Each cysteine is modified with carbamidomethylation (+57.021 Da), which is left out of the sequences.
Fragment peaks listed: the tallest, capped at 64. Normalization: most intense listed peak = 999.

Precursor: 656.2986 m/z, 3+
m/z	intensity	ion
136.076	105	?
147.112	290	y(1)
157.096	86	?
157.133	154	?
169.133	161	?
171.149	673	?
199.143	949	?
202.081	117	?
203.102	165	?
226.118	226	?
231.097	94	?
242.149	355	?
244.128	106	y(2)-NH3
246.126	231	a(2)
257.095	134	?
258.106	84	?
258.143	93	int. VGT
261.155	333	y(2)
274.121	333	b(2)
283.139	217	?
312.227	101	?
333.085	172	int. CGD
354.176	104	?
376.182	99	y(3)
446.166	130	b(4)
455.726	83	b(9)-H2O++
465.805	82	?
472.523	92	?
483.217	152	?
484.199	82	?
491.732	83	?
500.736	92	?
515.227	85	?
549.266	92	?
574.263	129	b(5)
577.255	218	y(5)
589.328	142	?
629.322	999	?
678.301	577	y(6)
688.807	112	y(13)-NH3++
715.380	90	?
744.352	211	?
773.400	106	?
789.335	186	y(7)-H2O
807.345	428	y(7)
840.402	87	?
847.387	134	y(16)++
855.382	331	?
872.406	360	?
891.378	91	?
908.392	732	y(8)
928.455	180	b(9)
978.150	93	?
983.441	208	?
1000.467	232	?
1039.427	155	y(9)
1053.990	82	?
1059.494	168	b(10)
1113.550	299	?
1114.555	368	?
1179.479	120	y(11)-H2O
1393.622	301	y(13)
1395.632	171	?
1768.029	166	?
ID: LCGDKPVGTMTETSNDNK
Estimated confidence: 99%
Chemical formula: C78H131N23O32S2
Matched intensity: 38%
Bonds covered: 11 of 17
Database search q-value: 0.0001
Source protein: Suppressor of tumorigenicity 14 protein homolog (st14a, A0A671XMG9)
Residues: 403-420
Precursor neutral mass: 1965.874 Da
Residues whose order the peaks leave open: L1-C2, G3-D4, P6-T9, S14-N15
Likely also present: VVLQQDPQQEK/2 at m/z 656.35, with b(2) = 199.143; b(3) = 312.227; y(5) = 629.322; y(6) = 744.352; y(7) = 872.406; y(8) = 1000.467; y(9) = 1113.550

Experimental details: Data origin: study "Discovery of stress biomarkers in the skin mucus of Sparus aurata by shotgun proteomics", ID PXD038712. The sample analysed here came from Sparus aurata. Experimental condition: material: skin mucus; treatment: hypoxia. Cleavage enzyme: trypsin. Instrument | Q Exactive.